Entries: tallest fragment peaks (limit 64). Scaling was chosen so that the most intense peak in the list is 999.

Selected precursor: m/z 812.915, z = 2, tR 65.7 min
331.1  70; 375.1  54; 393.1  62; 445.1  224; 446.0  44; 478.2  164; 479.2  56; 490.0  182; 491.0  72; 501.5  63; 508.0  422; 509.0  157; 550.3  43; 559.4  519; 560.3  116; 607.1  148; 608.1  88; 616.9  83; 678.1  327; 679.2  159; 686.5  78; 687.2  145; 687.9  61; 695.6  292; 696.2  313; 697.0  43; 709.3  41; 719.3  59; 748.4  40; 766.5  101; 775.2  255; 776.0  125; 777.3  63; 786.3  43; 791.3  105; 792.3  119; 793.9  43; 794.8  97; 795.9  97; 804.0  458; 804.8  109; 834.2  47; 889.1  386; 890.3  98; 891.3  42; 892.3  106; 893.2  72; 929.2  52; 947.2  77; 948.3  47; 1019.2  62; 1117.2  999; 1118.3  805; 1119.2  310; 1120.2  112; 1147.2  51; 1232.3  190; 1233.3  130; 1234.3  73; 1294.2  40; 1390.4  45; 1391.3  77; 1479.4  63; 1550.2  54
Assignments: y10 = 1117.2; y10 iso1 = 1118.3; y10^2+ = 559.4; precursor-18^2+ = 804.0; b5 = 508.0; y6 = 678.1; y13^2+ = 696.2; y11 = 1232.3; b5-18 = 490.0; y4 = 478.2; y6 iso1 = 679.2; b5 iso1 = 509.0; y5 = 607.1; y11 iso1 = 1233.3; y8 = 892.3; y7 = 791.3; y11^2+ = 616.9; b9 = 947.2; y8 iso1 = 893.2; b5-18 iso1 = 491.0; y3 = 331.1; y9-18^2+ = 501.5; y14^2+ = 777.3; b4 = 393.1; y4 iso1 = 479.2; b9-18 = 929.2; b11 = 1147.2; b9 iso1 = 948.3; b8 = 834.2; y13 = 1390.4; b12 = 1294.2
Proposed sequence: AYGTDPQTLAEFALK
Confidence in the match: secure
Modifications: none; Intensity explained: 63%; Cleavages seen: 10 of 14; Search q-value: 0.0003; Measured neutral mass: 1623.815 Da

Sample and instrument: Proteins were cut into peptides with trypsin. Fragmentation used: CID. The fragment scans are low resolution (about ±0.5 m/z).